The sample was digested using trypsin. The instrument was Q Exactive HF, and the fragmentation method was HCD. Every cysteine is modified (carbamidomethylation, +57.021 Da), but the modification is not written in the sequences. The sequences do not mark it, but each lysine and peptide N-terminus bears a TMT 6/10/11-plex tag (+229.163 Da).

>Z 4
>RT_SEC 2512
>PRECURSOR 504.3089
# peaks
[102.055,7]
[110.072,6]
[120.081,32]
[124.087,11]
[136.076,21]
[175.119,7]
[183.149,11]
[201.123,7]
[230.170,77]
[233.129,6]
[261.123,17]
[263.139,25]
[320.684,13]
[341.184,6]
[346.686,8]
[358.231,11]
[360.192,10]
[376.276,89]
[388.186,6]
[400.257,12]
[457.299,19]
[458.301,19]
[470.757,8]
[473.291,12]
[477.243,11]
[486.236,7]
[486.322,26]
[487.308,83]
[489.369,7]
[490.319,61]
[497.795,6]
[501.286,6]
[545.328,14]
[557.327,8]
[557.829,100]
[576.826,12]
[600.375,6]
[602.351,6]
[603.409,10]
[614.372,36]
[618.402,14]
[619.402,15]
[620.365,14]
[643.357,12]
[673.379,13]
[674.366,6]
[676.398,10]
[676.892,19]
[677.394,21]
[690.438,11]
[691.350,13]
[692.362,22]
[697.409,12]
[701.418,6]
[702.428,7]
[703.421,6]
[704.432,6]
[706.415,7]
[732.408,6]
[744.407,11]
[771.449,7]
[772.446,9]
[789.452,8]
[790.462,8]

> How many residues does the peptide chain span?
The peptide has 12 residues.

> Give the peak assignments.
376.28 y1 +K | 490.32 y2 +N | 603.41 y3 +L | 690.44 y4 +S | 400.26 b3²⁺ +KPD | 557.83 b6²⁺ +SLD | 614.37 b7²⁺ +L | 706.42 b9²⁺ +PS | 473.29 y2-NH3 | 697.41 b9-H2O²⁺ | 230.17 intact tag

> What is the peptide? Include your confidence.
KPDSLDLPSLNK, probability 99%

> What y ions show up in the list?
y1, y2, y3 and y4.